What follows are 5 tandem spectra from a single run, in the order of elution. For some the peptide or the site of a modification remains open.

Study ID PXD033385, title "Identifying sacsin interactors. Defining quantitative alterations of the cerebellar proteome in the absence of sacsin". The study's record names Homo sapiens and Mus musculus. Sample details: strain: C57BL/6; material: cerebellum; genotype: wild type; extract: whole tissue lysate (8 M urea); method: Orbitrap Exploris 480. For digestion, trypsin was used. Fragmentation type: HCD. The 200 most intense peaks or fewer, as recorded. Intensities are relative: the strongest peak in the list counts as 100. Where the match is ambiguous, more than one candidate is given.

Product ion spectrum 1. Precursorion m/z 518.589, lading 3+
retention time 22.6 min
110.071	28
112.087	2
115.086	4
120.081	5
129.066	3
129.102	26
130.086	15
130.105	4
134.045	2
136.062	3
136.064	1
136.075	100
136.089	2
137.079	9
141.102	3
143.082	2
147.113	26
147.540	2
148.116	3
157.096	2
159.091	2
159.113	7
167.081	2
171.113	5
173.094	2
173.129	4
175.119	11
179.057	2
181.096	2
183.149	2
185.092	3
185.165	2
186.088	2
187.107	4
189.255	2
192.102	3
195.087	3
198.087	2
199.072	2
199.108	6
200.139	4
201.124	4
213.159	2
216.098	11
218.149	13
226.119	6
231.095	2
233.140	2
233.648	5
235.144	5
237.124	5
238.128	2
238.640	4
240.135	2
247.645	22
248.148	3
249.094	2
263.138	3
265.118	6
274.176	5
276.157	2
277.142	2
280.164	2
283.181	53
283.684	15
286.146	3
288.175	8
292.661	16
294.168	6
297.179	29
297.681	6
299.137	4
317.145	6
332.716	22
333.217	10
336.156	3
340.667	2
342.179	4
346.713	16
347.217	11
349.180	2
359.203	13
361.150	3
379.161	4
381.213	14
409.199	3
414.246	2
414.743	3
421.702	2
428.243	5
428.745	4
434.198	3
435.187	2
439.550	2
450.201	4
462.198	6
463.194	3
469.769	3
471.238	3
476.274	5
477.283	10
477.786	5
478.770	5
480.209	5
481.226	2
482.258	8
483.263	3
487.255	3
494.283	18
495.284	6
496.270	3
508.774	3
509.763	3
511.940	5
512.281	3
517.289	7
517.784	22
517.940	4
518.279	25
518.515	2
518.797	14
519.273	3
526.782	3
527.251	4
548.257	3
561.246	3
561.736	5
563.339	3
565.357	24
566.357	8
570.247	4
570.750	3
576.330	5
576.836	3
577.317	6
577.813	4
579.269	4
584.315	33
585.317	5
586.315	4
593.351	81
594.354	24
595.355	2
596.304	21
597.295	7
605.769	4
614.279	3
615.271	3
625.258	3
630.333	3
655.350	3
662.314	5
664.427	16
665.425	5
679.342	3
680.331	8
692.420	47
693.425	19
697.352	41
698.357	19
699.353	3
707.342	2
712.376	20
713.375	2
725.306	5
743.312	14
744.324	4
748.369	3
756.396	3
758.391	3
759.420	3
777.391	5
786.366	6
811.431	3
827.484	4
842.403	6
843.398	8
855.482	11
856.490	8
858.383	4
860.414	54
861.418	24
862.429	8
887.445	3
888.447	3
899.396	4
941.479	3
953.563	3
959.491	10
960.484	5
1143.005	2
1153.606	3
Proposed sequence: PLSGGDSEVGAPQPSR
Assignment confidence: 0.90
From protein: Protein bassoon (Bsn, O88737)
Residues: 1458-1473
Species: Mus musculus
Peaks accounted for: 112.087 imm R-NH3, 175.119 y1+, 183.149 a2+, 280.164 b3-H2O+, 292.661 y5++, 342.179 y3-NH3+, 359.203 y3+, 487.255 y4+, 527.251 b6+, 584.315 y5+, 585.317 y5+ 13C, 614.279 b7+, 655.350 y6+, 712.376 y7+, 713.375 y7+ 13C, 725.306 b8-H2O+, 743.312 b8+, 811.431 y8+, 842.403 b9+, 899.396 b10+

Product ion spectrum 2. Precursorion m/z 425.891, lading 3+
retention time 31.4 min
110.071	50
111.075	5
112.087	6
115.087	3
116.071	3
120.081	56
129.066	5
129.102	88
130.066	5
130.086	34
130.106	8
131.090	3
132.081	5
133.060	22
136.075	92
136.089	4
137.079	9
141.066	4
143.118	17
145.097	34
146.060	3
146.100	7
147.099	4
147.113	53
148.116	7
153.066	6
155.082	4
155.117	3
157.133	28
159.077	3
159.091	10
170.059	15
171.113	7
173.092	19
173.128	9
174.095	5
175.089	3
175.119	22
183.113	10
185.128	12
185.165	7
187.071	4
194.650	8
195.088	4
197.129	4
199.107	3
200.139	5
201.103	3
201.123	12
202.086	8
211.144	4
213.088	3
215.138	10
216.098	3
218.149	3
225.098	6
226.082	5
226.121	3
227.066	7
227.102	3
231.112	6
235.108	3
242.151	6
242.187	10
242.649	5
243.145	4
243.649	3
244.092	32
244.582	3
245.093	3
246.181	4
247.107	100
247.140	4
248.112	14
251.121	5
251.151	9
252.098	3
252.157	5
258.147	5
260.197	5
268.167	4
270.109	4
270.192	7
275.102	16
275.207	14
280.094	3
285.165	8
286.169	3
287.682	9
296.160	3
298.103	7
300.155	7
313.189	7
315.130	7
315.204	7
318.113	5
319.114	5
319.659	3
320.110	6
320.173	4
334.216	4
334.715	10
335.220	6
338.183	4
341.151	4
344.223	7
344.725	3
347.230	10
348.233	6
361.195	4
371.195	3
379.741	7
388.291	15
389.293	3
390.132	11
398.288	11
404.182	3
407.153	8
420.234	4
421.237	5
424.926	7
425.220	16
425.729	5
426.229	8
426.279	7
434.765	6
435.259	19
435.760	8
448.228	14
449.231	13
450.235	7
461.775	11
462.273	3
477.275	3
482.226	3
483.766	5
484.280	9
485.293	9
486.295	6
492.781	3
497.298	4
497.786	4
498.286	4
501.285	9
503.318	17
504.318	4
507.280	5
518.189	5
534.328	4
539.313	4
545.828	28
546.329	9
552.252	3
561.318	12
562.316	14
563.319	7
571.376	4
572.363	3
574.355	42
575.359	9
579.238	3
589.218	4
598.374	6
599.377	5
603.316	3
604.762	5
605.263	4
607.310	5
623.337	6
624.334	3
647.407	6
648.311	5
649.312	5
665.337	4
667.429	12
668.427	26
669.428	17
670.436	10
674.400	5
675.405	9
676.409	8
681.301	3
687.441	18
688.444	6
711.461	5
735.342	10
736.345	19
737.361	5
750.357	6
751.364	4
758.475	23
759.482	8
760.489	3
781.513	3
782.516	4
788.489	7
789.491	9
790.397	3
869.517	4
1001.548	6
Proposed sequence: [Glu->pyro-Glu]-EYDQALADLKK
Assignment confidence: 0.70
Peaks accounted for: 129.102 y1-H2O+, 130.086 y1-NH3+, 130.106 y1-H2O+ 13C, 131.090 y1-NH3+ 13C, 136.075 imm Y, 137.079 imm Y 13C, 147.113 y1+, 148.116 y1+ 13C, 194.650 y3++, 247.107 a2+, 248.112 a2+ 13C, 275.102 b2+, 275.207 y2+, 287.682 y5++, 300.155 internal LAD, 313.189 internal QAL, 315.130 internal DQA, 344.223 y6++, 344.725 y6++ 13C, 371.195 internal ALAD, 379.741 y7++, 388.291 y3+, 389.293 y3+ 13C, 390.132 b3+, 407.153 internal YDQ, 434.765 y8-H2O++, 435.259 y8-NH3++, 435.760 y8-NH3++ 13C, 501.285 y9++, 503.318 y4+, 504.318 y4+ 13C, 518.189 b4+, 574.355 y5+, 575.359 y5+ 13C, 589.218 b5+, 687.441 y6+, 688.444 y6+ 13C, 758.475 y7+, 759.482 y7+ 13C, 760.489 y7+ 13C2, 869.517 y8-NH3+

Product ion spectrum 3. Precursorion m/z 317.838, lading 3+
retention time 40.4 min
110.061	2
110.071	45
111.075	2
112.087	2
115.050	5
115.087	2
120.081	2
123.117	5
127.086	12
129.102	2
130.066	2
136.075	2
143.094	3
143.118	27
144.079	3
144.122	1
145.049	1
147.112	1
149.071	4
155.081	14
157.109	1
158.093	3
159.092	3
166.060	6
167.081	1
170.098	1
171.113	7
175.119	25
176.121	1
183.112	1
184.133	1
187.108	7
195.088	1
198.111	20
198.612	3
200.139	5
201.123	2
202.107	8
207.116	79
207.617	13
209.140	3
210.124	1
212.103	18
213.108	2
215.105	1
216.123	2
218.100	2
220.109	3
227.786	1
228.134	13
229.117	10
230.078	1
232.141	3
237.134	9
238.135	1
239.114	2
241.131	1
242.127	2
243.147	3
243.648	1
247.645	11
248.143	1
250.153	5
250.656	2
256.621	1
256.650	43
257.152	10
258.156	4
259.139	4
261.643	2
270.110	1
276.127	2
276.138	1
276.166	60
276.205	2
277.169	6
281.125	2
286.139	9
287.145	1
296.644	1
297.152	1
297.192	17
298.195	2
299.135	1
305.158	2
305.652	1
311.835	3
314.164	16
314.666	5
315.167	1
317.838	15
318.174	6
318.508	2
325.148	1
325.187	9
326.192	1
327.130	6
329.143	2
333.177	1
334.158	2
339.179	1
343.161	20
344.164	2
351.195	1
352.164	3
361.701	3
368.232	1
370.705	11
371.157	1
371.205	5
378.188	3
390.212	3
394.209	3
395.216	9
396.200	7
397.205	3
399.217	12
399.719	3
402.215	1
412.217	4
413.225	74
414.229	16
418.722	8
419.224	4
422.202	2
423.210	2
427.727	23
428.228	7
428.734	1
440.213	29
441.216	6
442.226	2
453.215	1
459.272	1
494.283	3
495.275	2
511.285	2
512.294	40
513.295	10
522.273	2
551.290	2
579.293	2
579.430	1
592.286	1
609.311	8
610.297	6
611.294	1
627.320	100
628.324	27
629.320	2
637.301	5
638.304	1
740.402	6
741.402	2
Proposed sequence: PGGIDVHTR
Assignment confidence: 0.99
Cleavage: one end was not made by the enzyme
Peaks accounted for: 110.071 imm H, 111.075 imm H 13C, 112.087 imm R-NH3, 115.050 internal GG, 127.086 a2+, 143.118 internal GI-CO, 144.122 internal GI-CO 13C, 155.081 b2+, 157.109 y1-H2O+, 158.093 y1-NH3+, 171.113 internal GI, 175.119 y1+, 176.121 y1+ 13C, 198.111 y3-H2O++, 198.612 y3-H2O++ 13C, 201.123 internal ID-CO, 207.116 y3++, 207.617 y3++ 13C, 209.140 internal VH-CO, 212.103 b3+, 213.108 b3+ 13C, 228.134 internal GGI, 229.117 internal ID, 237.134 internal VH, 239.114 internal HT, 247.645 y4-H2O++, 256.650 y4++, 257.152 y4++ 13C, 258.156 y2-H2O+, 259.139 y2-NH3+, 276.166 y2+, 277.169 y2+ 13C, 286.139 internal GID, 287.145 internal GID 13C, 297.192 a4+, 298.195 a4+ 13C, 305.158 y5-H2O++, 305.652 y5-NH3++, 311.835 parent-H2O+++, 314.164 y5++, 314.666 y5++ 13C, 315.167 y5++ 13C2, 317.838 parent+++, 318.174 parent+++ 13C, 318.508 parent+++ 13C2, 325.187 b4+, 326.192 b4+ 13C, 343.161 internal GGID, 344.164 internal GGID 13C, 352.164 internal DVH, 361.701 y6-H2O++, 370.705 y6++, 371.205 y6++ 13C, 390.212 y7-H2O++, 395.216 y3-H2O+, 396.200 y3-NH3+, 397.205 y3-NH3+ 13C, 399.217 y7++, 399.719 y7++ 13C, 412.217 a5+, 413.225 y3+, 414.229 y3+ 13C, 418.722 y8-H2O++, 419.224 y8-H2O++ 13C, 422.202 b5-H2O+, 427.727 y8++, 428.228 y8++ 13C, 440.213 b5+, 441.216 b5+ 13C, 494.283 y4-H2O+, 512.294 y4+, 513.295 y4+ 13C, 609.311 y5-H2O+, 610.297 y5-NH3+, 611.294 y5-NH3+ 13C, 627.320 y5+, 628.324 y5+ 13C, 740.402 y6+, 741.402 y6+ 13C

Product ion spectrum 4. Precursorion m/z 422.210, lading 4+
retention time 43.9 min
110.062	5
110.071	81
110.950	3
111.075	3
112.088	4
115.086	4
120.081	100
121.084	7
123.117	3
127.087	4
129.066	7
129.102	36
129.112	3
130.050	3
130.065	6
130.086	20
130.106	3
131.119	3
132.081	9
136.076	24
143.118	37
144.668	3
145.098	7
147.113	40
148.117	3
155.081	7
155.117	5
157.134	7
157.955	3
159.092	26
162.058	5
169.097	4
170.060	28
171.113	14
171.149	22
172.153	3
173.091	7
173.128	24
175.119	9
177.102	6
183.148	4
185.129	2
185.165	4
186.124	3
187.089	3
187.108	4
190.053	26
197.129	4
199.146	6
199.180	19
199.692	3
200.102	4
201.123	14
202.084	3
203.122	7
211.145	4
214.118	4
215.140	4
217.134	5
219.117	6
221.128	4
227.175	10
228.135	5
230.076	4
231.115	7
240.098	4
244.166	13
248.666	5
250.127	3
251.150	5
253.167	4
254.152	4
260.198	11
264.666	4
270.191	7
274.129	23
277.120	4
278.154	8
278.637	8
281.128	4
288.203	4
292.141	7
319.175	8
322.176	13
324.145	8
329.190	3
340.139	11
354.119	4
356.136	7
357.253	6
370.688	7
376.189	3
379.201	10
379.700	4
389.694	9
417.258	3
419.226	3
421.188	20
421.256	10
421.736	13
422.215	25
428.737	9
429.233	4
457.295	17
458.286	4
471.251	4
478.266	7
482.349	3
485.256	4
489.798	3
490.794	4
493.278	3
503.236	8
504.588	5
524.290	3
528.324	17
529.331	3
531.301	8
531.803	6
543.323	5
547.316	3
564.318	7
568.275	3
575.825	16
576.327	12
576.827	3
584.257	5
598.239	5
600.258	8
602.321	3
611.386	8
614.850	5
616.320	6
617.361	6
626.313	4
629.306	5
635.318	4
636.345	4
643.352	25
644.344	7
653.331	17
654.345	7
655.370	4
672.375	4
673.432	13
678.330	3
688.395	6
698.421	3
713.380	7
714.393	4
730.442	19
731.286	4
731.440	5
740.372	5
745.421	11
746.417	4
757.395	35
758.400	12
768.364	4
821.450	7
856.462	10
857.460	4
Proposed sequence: HW[Oxidation]PFM[Oxidation]VVNDAGRPK
Assignment confidence: 0.35
Runners-up: H[Oxidation]WPFM[Oxidation]VVNDAGRPK (confidence 0.10); HWP[Oxidation]FM[Oxidation]VVNDAGRPK (confidence 0.10); H[Oxidation]W[Oxidation]PFMVVNDAGRPK (confidence 0.10)
The peaks do not settle the modification site.
Peaks accounted for under the best match: 110.071 imm H, 111.075 imm H 13C, 112.088 imm R-NH3, 120.081 imm F, 121.084 imm F 13C, 129.102 y1-H2O+, 129.112 imm R, 130.086 y1-NH3+, 147.113 y1+, 148.117 y1+ 13C, 159.092 imm W, 244.166 y2+, 264.666 y5++, 322.176 y6++, 340.139 b2+, 370.688 y7-NH3++, 379.201 y7++, 379.700 y7++ 13C, 428.737 y8++, 478.266 y9++, 528.324 y5+, 529.331 y5+ 13C, 584.257 b4+, 616.320 y11-H2O++, 643.352 y6+, 740.372 y7-NH3+, 757.395 y7+, 758.400 y7+ 13C, 856.462 y8+, 857.460 y8+ 13C

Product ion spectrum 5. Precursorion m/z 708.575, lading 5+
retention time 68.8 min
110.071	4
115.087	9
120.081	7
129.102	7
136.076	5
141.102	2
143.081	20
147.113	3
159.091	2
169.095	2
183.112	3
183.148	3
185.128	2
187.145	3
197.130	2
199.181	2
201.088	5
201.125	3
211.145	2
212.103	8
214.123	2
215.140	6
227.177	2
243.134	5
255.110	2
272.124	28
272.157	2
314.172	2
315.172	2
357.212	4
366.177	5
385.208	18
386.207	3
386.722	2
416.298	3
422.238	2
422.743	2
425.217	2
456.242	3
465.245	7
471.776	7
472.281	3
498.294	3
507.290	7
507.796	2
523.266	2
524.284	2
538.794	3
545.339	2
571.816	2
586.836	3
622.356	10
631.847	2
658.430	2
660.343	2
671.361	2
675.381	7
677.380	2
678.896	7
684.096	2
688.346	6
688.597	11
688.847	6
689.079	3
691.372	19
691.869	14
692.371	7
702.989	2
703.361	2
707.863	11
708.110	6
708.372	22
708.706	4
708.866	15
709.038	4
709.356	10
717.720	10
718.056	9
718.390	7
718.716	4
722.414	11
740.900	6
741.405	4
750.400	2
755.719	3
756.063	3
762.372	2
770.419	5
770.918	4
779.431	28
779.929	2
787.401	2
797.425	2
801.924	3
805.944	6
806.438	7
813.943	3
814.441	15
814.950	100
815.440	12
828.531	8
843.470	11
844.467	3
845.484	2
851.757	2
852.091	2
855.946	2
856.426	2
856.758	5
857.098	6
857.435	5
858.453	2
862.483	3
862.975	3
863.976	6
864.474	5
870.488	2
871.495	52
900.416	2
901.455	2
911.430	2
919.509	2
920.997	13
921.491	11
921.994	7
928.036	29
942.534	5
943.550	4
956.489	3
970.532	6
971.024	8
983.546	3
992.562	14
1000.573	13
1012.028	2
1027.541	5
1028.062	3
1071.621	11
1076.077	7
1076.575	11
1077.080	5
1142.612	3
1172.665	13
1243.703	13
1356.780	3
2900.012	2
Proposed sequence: DLHVPIPAVAEMNPNVNVFVPPRDGFSGPAPRK with an M+1 precursor
Assignment confidence: 0.95
From protein: Immunoglobulin heavy constant mu (Ighm, P01872)
Residues: 98-130
Species: Mus musculus
Peaks accounted for: 110.071 imm H, 120.081 imm F, 129.102 y1-H2O+, 147.113 y1+, 201.125 a2+, 366.177 b3+, 386.722 b7++, 422.238 b8++, 422.743 b8++ 13C, 425.217 internal NPNV, 465.245 b4+, 471.776 b9++, 472.281 b9++ 13C, 498.294 b10-H2O++, 507.290 b10++, 507.796 b10++ 13C, 523.266 internal PPRDG, 524.284 internal PNVNV, 571.816 b11++, 675.381 b6+, 691.372 y13++, 691.869 y13++ 13C, 692.371 y13++ 13C2, 708.372 parent^5, 717.720 y20+++, 718.056 y20+++ 13C, 718.390 y20+++ 13C2, 740.900 y14++, 741.405 y14++ 13C, 755.719 y21+++, 814.441 y15++, 814.950 y15++ 13C, 843.470 b8+, 844.467 b8+ 13C, 863.976 y16++, 864.474 y16++ 13C, 920.997 y17++, 921.491 y17++ 13C, 921.994 y17++ 13C2, 942.534 b9+, 970.532 y18++, 1027.541 y19++, 1076.077 y20++, 1076.575 y20++ 13C, 1077.080 y20++ 13C2, 1142.612 b11+